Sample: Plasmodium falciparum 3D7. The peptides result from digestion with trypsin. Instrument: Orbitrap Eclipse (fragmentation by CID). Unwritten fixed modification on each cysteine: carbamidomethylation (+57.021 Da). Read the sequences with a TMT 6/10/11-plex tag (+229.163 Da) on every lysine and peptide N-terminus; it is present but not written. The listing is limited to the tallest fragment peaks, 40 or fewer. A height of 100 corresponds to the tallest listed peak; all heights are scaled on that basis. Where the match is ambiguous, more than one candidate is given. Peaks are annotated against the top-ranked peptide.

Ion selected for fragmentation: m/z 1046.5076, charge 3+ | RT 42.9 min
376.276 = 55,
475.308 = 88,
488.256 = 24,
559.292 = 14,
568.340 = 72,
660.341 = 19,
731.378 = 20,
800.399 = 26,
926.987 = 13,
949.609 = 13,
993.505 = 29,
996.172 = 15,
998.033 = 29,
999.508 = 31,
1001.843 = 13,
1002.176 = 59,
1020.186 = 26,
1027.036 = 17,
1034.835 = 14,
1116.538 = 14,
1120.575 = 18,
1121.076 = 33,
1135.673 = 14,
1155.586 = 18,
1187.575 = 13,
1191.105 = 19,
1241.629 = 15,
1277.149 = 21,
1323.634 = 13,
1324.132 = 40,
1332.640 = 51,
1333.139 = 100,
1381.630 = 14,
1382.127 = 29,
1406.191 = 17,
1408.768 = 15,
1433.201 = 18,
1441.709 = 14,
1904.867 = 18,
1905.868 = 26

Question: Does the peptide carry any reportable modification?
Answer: Modified: yes (phosphorylation on S6).

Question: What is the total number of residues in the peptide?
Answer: Its length is 24 residues.

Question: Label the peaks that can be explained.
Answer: 376.276 y1 +K; 949.609 y4 +KTD; 475.308 y4++; 1135.673 y6 +AD; 568.340 y6++; 1408.768 y9 +GTD; 926.987 y13++; 998.033 y15++ +AA; 1120.575 y18++ +TSG; 488.256 b2 +EE; 559.292 b3 +A; 660.341 b4 +T; 731.378 b5 +A; 1381.630 b23++; 800.399 b6-H3PO4; 1116.538 b10-H3PO4; 1187.575 b11-H3PO4; 1904.867 b18-H3PO4; 1332.640 b23-H3PO4++; 1121.076 y18++ M+1; 1333.139 b23-H3PO4++ M+1; 1382.127 b23++ M+1; 1905.868 b18-H3PO4 M+1

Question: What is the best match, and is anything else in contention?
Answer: EEATAS[+79.9663]TSGAANQTTGTDADKTDK - 85% / EEATASTS[+79.9663]GAANQTTGTDADKTDK - 5%
The site of the modification is ambiguous.

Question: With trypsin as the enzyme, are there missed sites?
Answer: Yes, 1; the enzyme did not cut after K21.

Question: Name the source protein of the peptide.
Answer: Polyadenylate-binding protein (PF3D7_1224300, Q8I5H4), residues 271 to 294.